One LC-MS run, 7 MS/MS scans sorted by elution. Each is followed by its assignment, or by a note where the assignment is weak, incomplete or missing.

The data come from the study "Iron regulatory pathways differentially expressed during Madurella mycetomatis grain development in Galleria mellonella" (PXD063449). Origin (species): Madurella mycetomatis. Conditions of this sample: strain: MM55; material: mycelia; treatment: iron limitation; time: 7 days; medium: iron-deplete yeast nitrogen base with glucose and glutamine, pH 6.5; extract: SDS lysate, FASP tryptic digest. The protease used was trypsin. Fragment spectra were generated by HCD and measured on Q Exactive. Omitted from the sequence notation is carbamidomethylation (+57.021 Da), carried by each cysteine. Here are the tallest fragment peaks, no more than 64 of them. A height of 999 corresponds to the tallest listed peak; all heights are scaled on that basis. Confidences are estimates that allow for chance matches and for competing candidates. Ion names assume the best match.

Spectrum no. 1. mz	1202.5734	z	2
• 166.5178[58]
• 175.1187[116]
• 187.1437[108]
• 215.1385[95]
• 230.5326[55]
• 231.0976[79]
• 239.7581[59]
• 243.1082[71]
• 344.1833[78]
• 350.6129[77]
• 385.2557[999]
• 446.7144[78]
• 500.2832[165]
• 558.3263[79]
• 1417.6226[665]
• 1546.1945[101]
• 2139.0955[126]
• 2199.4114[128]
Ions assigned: 175.12: y1; 187.14: a2; 215.14: b2; 231.10: internal TE; 243.11: internal NQ; 344.18: internal LTE; 385.26: y3; 500.28: y4; 1417.62: y12
Candidate peptides: {"TLTELNQSVPESECVTDDPIR as its M+1 isotope": "good"}
Theoretical neutral mass: 2402.1271 Da | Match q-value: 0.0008 | Observed mass: 2403.132 Da (M+1 peak) | Order taken from the database: T1-L2, T3-V9, P10-D17, P19-I20

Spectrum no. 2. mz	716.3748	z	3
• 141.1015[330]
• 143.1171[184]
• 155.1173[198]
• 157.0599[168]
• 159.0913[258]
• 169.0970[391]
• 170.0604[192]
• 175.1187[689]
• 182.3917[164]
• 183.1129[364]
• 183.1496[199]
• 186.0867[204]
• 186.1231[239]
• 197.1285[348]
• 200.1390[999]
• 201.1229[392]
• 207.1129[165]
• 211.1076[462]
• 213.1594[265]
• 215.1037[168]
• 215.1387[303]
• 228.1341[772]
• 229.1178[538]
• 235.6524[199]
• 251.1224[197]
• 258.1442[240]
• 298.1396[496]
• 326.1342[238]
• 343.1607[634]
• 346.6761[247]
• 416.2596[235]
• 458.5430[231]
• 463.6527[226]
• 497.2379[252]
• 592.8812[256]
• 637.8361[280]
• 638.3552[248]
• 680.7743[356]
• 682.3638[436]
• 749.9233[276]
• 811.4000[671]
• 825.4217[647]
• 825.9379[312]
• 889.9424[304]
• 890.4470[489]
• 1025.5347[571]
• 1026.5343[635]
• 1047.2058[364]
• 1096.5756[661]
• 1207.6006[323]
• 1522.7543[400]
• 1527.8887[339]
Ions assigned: 175.12: y1; 200.14: a2; 211.11: b2-NH3; 228.13: b2; 298.14: internal PAE; 326.13: b3-NH3; 343.16: b3; 416.26: y3; 497.24: internal PAEQA; 682.36: y5; 811.40: y6; 1025.53: y8; 1026.53: y8 M+1; 1096.58: y9; 1207.60: y10-NH3
Candidate peptides: {"NLDLVAPAEQATLEHEIQR": "good"}
Theoretical neutral mass: 2146.1018 Da | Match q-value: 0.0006 | Observed mass: 2146.103 Da | Order taken from the database: N1-L2, L4-Q10, T12-L13, H15-E16, I17-Q18

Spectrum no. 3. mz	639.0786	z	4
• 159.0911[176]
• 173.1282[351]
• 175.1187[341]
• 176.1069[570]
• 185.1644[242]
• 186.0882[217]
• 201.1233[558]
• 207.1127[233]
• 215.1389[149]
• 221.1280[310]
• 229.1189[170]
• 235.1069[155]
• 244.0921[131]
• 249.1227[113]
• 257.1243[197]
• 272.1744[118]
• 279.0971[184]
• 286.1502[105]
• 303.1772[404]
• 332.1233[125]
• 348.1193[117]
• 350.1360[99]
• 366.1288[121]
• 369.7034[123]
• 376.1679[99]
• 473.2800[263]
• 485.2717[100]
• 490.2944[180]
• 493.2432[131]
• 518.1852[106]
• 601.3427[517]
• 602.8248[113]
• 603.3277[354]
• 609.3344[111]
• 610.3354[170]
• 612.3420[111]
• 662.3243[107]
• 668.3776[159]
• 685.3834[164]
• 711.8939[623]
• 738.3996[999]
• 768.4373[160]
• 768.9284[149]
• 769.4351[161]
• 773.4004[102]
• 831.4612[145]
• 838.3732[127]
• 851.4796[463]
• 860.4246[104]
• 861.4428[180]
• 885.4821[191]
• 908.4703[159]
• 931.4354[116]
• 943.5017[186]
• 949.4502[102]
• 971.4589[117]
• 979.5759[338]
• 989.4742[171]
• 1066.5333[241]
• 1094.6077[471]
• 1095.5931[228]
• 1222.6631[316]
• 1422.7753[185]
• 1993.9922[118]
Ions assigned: 173.13: internal IS-CO; 175.12: y1; 186.09: internal QG; 201.12: internal IS; 207.11: internal AY-CO; 221.13: a2; 235.11: internal AY; 244.09: internal QD; 249.12: b2; 257.12: internal QGA; 279.10: internal YD; 348.12: internal YDS-H2O; 350.14: internal AYD; 366.13: internal YDS; 369.70: y6^2+; 473.28: y4; 485.27: internal LQDK; 490.29: y8^2+; 601.34: y5; 602.82: y10-H2O^2+; 603.33: y10-NH3^2+; 668.38: y11^2+; 711.89: y12^2+; 738.40: y6; 768.44: y13^2+; 851.48: y7; 885.48: y15^2+; 979.58: y8; 1094.61: y9; 1222.66: y10; 1422.78: y12
Candidate peptides: {"FTQGAYDSFISLQDKLHQNLAR as its M+1 isotope": "firm"}
Theoretical neutral mass: 2551.2819 Da | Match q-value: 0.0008 | Observed mass: 2552.285 Da (M+1 peak) | Order taken from the database: F1-T2, Q3-D7, S8-F9, N19-A21

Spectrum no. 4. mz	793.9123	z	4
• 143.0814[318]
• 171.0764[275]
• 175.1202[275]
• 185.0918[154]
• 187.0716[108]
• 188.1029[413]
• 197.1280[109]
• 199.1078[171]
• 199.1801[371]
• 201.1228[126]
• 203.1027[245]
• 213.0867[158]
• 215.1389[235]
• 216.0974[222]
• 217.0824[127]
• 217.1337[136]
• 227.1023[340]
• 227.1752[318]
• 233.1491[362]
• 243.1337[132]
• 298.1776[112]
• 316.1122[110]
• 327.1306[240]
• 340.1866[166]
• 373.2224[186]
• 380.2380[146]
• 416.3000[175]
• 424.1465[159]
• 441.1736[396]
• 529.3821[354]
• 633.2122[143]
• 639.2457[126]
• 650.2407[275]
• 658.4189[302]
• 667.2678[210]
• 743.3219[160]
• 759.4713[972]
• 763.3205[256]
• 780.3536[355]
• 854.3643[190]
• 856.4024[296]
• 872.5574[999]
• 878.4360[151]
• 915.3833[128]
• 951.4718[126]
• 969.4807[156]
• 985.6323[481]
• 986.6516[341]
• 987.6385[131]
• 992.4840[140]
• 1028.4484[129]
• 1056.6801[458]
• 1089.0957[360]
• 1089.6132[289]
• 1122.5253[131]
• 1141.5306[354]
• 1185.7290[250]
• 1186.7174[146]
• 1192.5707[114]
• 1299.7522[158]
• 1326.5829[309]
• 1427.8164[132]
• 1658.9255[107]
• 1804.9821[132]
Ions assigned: 175.12: y1; 185.09: internal PD-CO; 188.10: a2; 197.13: internal IT-H2O; 199.11: internal TP; 199.18: internal II-CO; 213.09: internal PD; 215.14: internal IT; 216.10: b2; 227.10: internal PE; 227.18: internal II; 243.13: internal EI; 327.13: internal PDN; 340.19: internal PEI; 373.22: internal PFK; 380.24: y6^2+; 416.30: y3; 441.17: internal PDNN; 529.38: y4; 639.25: b6-NH3; 658.42: y5; 667.27: internal PDNNPE; 759.47: y6; 872.56: y7; 985.63: y8; 1056.68: y9; 1089.10: y18^2+; 1141.53: b20-H2O^2+; 1185.73: y10; 1299.75: y11; 1427.82: y12; 1804.98: y15
Candidate peptides: {"NTPDNNPEIPFKFTEQNEAIITEILKR as its M+1 isotope": "good", "NTPDN(+0.98)NPEIPFKFTEQNEAIITEILKR": "speculative", "NTPDNN(+0.98)PEIPFKFTEQNEAIITEILKR": "speculative"}
Deamidation and a 13C precursor both add about 1 Da.
Theoretical neutral mass: 3170.6248 Da | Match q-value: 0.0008 | Observed mass: 3171.620 Da (M+1 peak) | Order taken from the database: N1-T2, P3-I9, P10-K12, F13-E15, L25-K26

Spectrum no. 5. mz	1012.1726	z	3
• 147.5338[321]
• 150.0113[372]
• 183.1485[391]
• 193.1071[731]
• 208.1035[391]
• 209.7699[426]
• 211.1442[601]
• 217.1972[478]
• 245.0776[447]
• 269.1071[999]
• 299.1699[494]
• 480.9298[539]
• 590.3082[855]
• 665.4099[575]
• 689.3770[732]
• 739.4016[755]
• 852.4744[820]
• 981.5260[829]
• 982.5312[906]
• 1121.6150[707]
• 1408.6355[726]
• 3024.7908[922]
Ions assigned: 269.11: b2; 299.17: internal GQL; 590.31: y5; 689.38: y6; 739.40: b6; 852.47: b7; 981.53: b8; 982.53: b8 M+1
Candidate peptides: {"HMIFPLLEFSAGQLLDEESGEVKDEAK as its M+2 isotope": "tentative"}
Observed mass: 3033.496 Da (M+2 peak)

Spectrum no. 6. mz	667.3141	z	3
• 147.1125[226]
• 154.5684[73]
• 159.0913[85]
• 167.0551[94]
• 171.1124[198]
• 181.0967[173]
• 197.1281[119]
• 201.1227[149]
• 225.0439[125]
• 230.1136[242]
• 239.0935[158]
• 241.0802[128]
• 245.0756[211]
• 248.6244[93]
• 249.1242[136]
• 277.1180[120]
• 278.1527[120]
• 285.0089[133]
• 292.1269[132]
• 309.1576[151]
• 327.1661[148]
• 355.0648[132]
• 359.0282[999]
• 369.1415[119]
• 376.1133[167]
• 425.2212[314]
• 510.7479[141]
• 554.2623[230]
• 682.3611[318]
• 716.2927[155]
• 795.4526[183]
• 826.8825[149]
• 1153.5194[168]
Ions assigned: 147.11: y1; 278.15: y2; 309.16: internal PTQ-H2O; 327.17: internal PTQ; 425.22: y3; 554.26: y4; 682.36: y5; 716.29: b6; 795.45: y6; 826.88: y13-NH3^2+; 1153.52: y9-NH3
Candidate peptides: {"MPTQEEIDEMLKEFMK as its M+1 isotope": "good"}
Theoretical neutral mass: 1997.9148 Da | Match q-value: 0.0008 | Observed mass: 1998.920 Da (M+1 peak) | Order taken from the database: M1-E6, I7-M10

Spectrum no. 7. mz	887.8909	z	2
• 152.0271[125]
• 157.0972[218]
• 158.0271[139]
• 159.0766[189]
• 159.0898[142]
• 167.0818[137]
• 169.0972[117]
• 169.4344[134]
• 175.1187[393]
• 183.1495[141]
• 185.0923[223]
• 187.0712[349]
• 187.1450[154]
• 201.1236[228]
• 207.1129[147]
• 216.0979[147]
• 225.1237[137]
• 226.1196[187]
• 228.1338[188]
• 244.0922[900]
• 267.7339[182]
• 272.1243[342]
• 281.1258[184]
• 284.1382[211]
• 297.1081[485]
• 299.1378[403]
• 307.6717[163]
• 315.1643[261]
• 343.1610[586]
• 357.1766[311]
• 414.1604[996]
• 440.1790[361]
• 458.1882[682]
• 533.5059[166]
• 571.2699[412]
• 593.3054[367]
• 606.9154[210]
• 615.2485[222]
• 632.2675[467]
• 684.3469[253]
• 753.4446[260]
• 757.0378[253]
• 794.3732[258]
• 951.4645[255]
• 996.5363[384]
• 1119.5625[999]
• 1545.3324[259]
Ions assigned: 159.08: a2; 187.07: b2; 216.10: a3; 228.13: internal AGV; 244.09: b3; 272.12: internal GVD; 297.11: y2; 315.16: a4; 343.16: b4; 414.16: internal PSND; 440.18: b5-H2O; 458.19: b5; 571.27: b6; 632.27: internal PSNDFA
Candidate peptides: {"DAGVDIIPSNDFAYYD": "good"}
Theoretical neutral mass: 1773.7734 Da | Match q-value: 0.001 | Observed mass: 1773.767 Da | Order taken from the database: D1-A2, I7-Y14, Y15-D16